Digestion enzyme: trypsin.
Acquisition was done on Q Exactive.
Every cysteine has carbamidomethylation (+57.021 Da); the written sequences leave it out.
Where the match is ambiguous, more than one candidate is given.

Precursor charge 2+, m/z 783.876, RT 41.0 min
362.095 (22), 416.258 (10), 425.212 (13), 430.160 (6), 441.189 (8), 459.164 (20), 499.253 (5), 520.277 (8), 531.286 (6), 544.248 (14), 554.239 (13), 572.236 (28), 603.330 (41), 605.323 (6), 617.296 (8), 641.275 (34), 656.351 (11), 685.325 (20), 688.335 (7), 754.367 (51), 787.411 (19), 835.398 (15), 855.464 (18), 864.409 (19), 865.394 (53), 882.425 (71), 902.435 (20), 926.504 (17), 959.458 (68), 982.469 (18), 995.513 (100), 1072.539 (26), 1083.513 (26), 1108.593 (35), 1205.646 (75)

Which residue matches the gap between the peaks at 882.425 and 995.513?
It works out to 113.088, which fits leucine or isoleucine (L/I) (residue mass 113.084).

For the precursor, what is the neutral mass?
Subtract 1.00728 from the m/z and multiply the result by 2: 1565.737 Da.

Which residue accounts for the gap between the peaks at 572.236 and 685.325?
Here the gap is 113.089, a match for leucine or isoleucine (L/I) with its residue mass of 113.084.

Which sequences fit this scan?
MDDPLIQLSEDYK (confident, 99%)

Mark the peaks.
554.24 = y4, 641.28 = y5, 754.37 = y6, 882.43 = y7, 995.51 = y8, 1108.59 = y9, 1205.65 = y10, 603.33 = y10^2, 362.10 = b3, 572.24 = b5, 685.33 = b6, 864.41 = y7-H2O, 865.39 = y7-NH3, 544.25 = a5
Apparently also in the isolation window: VQLAETYLSQAALGDANADAIGR, charge 3, m/z 783.07; its peaks: 787.41 = y8, 902.44 = y9, 959.46 = y10, 1072.54 = y11